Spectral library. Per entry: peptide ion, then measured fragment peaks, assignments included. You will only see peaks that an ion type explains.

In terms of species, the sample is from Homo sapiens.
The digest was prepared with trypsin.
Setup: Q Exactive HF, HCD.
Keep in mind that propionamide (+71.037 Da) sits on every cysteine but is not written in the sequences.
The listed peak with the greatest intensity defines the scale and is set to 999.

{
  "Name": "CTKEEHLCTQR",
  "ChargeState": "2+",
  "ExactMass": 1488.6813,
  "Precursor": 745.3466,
  "peak_mz": [74.061,84.045,84.081,86.097,101.071,101.107,102.055,110.072,112.087,147.058,157.108,175.119,248.107,276.101,286.151,303.177,369.176,387.190,404.225,533.241,578.270,607.801,658.327,662.281,691.350,736.341,736.843,737.349,828.411,957.456,1086.496],
  "abundance": [248,211,999,283,177,106,253,369,187,174,100,703,552,377,97,133,209,171,203,143,459,532,511,124,274,273,364,429,362,240,113],
  "ann": ["T immonium","E-H2O immonium","K-NH3 immonium","L/I immonium","Q immonium","K immonium","E immonium","H immonium","R-NH3 immonium","a1","y1-H2O","y1","a2","b2","y2-NH3","y2","internal-KEE-H2O","internal-KEE","y3","b4","y4","y9^2","y10^2","b5","y5","precursor-H2O^2","precursor-H2O^2 M+1","precursor-H2O^2 M+2","y6","y7","y8"]
}
Estimated confidence: 99%